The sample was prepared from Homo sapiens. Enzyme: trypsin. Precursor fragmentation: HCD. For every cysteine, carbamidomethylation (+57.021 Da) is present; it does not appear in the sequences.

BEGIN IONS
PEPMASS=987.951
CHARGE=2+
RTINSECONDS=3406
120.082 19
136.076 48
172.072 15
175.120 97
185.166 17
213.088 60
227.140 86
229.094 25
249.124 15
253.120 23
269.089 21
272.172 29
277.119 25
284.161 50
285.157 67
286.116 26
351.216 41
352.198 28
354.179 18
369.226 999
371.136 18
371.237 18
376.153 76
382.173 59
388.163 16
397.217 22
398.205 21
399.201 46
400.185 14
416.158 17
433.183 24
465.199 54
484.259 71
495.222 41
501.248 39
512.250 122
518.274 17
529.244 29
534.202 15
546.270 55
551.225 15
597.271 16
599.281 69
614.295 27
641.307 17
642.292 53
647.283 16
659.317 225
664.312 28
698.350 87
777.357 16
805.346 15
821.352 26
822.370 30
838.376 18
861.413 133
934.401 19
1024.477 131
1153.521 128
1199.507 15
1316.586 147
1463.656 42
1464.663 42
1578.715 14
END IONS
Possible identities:
1) (ac)-ALGNNFYEYYVDDPPR	0.99
Formula: C91H123N21O29 | Share of listed intensity explained: 77% | Bonds covered: 13 of 15 | From protein: GTP cyclohydrolase 1 feedback regulatory protein (GCHFR, P30047) | Location: 39-54 | Order not fixed by the main ion series: A1-L2
Labelled peaks: 120.082: immonium F | 136.076: immonium Y | 172.072: int(GN) | 175.120: y1 | 213.088: int(DP) | 227.140: b2 | 229.094: int(NN) | 272.172: y2 | 284.161: b3 | 285.157: int(LGN) | 286.116: int(GNN) | 351.216: y3-18 | 352.198: y3-17 | 369.226: y3 | 398.205: b4 | 399.201: int(LGNN) | 433.183: int(GNNF) | 495.222: b5-17 | 512.250: b5 | 599.281: y5 | 641.307: b6-18 | 642.292: b6-17 | 659.317: b6 | 698.350: y6 | 861.413: y7 | 934.401: b8-17 | 1024.477: y8 | 1153.521: y9 | 1316.586: y10 | 1463.656: y11 | 1464.663: y11 M+1